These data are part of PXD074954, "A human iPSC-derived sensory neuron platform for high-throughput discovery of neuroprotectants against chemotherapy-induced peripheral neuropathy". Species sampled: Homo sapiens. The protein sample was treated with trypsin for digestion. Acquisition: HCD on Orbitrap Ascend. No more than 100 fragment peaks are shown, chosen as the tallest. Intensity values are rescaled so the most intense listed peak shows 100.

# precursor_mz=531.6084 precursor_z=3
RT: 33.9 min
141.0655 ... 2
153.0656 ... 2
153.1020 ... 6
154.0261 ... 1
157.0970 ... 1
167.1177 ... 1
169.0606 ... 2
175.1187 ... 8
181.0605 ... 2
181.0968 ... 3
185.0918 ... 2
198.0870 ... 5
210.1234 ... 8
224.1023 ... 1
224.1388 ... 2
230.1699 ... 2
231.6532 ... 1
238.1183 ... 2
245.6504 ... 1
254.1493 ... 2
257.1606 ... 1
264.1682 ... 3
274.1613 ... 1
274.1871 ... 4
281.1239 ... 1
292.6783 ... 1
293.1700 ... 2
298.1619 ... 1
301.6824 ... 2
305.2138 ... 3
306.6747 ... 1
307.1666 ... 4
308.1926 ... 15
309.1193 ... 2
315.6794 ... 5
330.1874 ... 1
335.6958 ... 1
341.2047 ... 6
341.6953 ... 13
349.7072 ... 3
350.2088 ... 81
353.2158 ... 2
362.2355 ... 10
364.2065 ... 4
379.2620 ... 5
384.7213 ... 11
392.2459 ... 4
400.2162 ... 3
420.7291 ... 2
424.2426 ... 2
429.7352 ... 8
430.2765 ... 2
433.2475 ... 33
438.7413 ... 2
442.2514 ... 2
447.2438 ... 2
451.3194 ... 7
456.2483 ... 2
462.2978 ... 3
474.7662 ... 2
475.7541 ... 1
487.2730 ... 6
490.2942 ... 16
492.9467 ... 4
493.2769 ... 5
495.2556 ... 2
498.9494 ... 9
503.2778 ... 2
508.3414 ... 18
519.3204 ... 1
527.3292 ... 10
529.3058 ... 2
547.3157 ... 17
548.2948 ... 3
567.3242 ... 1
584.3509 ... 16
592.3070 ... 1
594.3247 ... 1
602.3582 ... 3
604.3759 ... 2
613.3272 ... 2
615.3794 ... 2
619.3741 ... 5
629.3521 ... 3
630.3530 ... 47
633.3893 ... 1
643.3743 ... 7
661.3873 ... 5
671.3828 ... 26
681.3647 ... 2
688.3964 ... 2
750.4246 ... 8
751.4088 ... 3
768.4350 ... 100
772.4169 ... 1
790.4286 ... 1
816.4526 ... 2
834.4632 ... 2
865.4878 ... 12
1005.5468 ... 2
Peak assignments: 175.1187 = y1 +R; 274.1871 = y2 +V; 430.2765 = y4 +GV; 527.3292 = y5 +P; 264.1682 = y5++; 584.3509 = y6 +G; 292.6783 = y6++; 671.3828 = y7 +S; 768.4350 = y8 +P; 384.7213 = y8++; 865.4878 = y9 +P; 433.2475 = y9++; 362.2355 = b1 +(tmtpro)-G; 490.2942 = b2 +Q; 547.3157 = b3 +G; 257.1606 = y2-NH3; 567.3242 = y6-NH3; 750.4246 = y8-H2O; 751.4088 = y8-NH3; 424.2426 = y9-H2O++; 474.7662 = y10-H3PO4++; 1005.5468 = y11-H3PO4; 503.2778 = y11-H3PO4++; 529.3058 = b3-H2O; 630.3530 = b4-H3PO4; 462.2978 = a2; 519.3204 = a3; 498.9494 = p-H3PO4+++; 157.0970 = internal GV; 185.0918 = internal PS; 254.1493 = internal PGV; 353.2158 = internal PGVV; 495.2556 = internal PSGPGV; 305.2138 = whole tag
Proposed sequence: (tmtpro)-GQGT(ph)PPSGPGVVR, almost certain, 99%
Theoretical neutral mass: 1591.8044 Da; Precursor mass error: -0.7 ppm; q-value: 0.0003; From protein: Histone-lysine N-methyltransferase 2B (KMT2B, Q9UMN6); Location: 2080-2092; Taxon: Homo sapiens; Neutral mass: 1591.803 Da